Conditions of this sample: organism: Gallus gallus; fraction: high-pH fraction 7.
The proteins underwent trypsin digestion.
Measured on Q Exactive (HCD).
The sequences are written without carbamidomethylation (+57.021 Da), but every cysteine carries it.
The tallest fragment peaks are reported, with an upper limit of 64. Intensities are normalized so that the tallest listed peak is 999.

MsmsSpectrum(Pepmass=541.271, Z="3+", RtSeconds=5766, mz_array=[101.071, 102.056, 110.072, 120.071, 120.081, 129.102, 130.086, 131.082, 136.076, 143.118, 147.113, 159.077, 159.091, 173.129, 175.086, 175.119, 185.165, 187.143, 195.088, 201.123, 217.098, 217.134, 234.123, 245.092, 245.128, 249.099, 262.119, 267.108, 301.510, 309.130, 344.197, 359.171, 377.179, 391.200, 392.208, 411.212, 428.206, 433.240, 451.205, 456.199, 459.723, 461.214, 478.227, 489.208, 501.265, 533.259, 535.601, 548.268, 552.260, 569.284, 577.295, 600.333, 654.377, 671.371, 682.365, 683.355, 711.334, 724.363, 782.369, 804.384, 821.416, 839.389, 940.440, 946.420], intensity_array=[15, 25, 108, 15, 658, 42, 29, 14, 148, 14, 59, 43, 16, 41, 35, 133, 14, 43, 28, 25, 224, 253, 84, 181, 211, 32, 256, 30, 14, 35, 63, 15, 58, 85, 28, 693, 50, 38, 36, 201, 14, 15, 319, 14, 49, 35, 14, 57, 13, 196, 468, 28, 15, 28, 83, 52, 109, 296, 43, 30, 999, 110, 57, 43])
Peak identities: 147.113 (y1) | 433.240 (y4) | 548.268 (y5) | 711.334 (y6) | 782.369 (y7) | 839.389 (y8) | 940.440 (y9) | 195.088 (b2) | 309.130 (b3) | 456.199 (b4) | 569.284 (b5) | 682.365 (b6) | 392.208 (b7^2) | 129.102 (y1-H2O) | 130.086 (y1-NH3) | 201.123 (y2-NH3) | 552.260 (b5-NH3) | 428.206 (a4) | 654.377 (a6) | 110.072 (imm. H) | 120.081 (imm. F) | 136.076 (imm. Y)
Possible sequences:
- HGNFLLTGAYDNTAK, 0.99
PTMs: none
Molecular formula: C72H108N20O23
Backbone bonds with an ion: 11 of 14
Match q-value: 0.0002
Observed mass: 1620.791 Da
Specificity: one end was not made by the enzyme
Residues the ladder does not order: H1-G2, N12-A14